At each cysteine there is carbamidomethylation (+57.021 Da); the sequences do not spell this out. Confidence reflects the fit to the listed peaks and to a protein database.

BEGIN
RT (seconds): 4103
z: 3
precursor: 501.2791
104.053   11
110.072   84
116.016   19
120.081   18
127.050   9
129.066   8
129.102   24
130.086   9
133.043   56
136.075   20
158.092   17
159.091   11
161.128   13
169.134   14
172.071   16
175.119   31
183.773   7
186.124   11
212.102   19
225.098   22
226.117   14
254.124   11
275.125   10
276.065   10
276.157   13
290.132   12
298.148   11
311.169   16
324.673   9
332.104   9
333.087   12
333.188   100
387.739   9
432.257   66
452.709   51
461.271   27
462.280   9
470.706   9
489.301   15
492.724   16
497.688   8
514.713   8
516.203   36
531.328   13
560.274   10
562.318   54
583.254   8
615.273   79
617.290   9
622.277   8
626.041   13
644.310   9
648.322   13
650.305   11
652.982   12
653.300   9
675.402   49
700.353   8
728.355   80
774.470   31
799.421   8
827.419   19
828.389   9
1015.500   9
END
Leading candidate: no confident match

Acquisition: Peptides were generated by digestion with trypsin. The instrument was Q Exactive, and the fragmentation method was HCD.